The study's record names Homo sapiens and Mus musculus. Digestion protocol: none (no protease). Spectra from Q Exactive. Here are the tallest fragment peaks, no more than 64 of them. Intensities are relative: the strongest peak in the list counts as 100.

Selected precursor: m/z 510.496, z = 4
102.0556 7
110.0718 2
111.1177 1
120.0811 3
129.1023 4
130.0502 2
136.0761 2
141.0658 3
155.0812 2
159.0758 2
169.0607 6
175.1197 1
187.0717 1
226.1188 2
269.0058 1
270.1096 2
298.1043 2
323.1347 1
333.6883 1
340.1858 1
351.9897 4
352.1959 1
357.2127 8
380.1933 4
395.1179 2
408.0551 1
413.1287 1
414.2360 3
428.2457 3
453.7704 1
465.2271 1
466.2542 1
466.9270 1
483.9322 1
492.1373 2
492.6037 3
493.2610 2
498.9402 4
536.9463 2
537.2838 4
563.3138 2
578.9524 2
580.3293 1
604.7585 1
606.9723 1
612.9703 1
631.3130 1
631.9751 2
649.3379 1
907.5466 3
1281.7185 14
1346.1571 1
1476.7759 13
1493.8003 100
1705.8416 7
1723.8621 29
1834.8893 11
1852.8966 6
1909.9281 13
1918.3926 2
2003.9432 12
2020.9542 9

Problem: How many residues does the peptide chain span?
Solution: Residue count: 17.

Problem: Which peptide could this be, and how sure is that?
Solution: EGEDDPDRSMKLSFRTR, probability 0.99

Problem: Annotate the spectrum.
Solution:
a1	102.0556
Imm-F	120.0811
a2	159.0758
b2-H2O	169.0607
y1	175.1197
b2	187.0717
b3-H2O	298.1043
y5(2+)	333.6883
b4-H2O	413.1287
y11(3+)	466.2542
y13(3+)	536.9463
y13(3+) iso1	537.2838
y9(2+)	563.3138
y5-NH3	649.3379
y7	907.5466
y10	1281.7185
y12-NH3	1476.7759
y12	1493.8003
y14-H2O	1705.8416
y14	1723.8621
y15-H2O	1834.8893
y15	1852.8966
y16	1909.9281

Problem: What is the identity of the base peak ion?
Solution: You are looking at y12 at m/z 1493.8003, which corresponds to the last 12 residues (PDRSMKLSFRTR), charge 1+.